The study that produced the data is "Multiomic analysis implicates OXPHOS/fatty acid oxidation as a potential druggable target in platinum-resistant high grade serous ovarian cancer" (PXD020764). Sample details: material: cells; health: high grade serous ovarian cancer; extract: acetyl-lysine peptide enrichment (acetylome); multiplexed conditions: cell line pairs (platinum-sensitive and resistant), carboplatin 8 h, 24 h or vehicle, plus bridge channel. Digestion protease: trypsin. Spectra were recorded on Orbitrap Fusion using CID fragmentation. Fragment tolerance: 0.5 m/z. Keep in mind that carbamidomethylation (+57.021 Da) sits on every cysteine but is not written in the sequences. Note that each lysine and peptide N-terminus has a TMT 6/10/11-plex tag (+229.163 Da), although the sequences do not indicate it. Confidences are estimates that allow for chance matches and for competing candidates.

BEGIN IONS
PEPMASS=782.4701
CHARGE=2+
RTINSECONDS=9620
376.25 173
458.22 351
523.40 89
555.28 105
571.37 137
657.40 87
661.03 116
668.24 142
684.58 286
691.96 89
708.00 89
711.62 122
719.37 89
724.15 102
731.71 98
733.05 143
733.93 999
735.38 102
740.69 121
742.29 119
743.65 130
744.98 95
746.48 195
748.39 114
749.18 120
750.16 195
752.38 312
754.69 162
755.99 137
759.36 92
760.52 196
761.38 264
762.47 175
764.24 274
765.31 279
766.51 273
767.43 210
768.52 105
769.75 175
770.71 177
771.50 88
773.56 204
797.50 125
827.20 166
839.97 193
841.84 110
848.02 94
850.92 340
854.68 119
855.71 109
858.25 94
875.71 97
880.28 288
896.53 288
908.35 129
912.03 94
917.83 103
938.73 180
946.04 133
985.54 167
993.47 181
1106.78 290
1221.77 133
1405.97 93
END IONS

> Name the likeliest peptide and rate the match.
LDLLITYLNTR (0.99)

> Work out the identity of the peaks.
b2 = 458.22 | b3 = 571.37 | b4 = 684.58 | parent-H2O 2+ = 773.56 | b5 = 797.50 | y7 = 880.28 | y8 = 993.47 | y9 = 1106.78 | y10 = 1221.77